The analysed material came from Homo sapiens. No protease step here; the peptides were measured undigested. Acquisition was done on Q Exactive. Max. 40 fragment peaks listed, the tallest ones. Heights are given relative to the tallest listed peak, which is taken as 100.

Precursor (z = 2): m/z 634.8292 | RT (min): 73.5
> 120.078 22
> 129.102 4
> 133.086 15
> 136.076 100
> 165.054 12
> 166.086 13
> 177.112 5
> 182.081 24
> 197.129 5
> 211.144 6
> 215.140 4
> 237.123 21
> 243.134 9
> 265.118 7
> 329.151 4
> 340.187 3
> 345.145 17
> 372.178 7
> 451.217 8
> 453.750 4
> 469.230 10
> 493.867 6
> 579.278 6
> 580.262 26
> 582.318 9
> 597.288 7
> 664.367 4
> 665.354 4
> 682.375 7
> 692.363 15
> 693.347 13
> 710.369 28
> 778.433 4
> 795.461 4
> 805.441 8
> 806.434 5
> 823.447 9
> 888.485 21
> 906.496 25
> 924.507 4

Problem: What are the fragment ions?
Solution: 136.076 -> immonium Y, 182.081 -> y1+, 197.129 -> IT-H2O internal, 211.144 -> PL internal, 215.140 -> IT internal, 237.123 -> TY-CO internal, 243.134 -> LE internal, 265.118 -> TY internal, 340.187 -> PLE internal, 345.145 -> y2+, 372.178 -> LEE internal, 451.217 -> b4-NH3+, 469.230 -> PLEE internal, 579.278 -> b5-H2O+, 580.262 -> b5-NH3+, 582.318 -> PLEEI internal, 597.288 -> b5+, 682.375 -> a6+, 692.363 -> b6-H2O+, 693.347 -> b6-NH3+, 710.369 -> b6+, 795.461 -> a7+, 805.441 -> b7-H2O+, 806.434 -> b7-NH3+, 823.447 -> b7+, 906.496 -> b8-H2O+, 924.507 -> b8+

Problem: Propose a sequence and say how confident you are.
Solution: {"QPLEEIITYY": "99%"}

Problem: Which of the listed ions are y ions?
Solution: y1 and y2.